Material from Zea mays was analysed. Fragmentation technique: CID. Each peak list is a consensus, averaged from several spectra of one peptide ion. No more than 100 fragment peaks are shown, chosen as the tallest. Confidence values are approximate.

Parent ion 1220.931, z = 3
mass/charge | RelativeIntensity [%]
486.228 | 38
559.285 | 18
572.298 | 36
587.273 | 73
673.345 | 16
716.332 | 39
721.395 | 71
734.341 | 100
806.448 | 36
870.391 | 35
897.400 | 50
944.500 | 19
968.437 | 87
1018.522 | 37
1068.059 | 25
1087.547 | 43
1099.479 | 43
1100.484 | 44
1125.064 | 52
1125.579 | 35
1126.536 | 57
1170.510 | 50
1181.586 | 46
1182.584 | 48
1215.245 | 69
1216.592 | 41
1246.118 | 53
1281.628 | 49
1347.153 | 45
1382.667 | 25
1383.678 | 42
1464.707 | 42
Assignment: VWAETFYAMAENNVM(ox)FEGILLKPSMVTPGAEAK
Match confidence: 0.90
Close rivals: none in contention
Elemental formula: C166H254N38O49S3
Calculated monoisotopic mass: 3659.7714 Da
Bonds covered: 13 of 32
Residues the ladder does not order: V1-E4, N12-M15, F16-E17, G18-I19, L20-V26, P28-K33
Peak annotations: 486.228: b4; 559.285: a5; 572.298: y6; 587.273: b5; 673.345: y7; 716.332: b6-H2O; 721.395: y14²⁺; 734.341: b6; 806.448: y16²⁺; 897.400: b7; 944.500: y18²⁺; 968.437: b8; 1099.479: b9; 1100.484: b9 iso1; 1170.510: b10; 1181.586: y22²⁺; 1215.245: precursor-NH3³⁺; 1246.118: y23²⁺; 1281.628: y24²⁺; 1347.153: y25²⁺; 1382.667: y26²⁺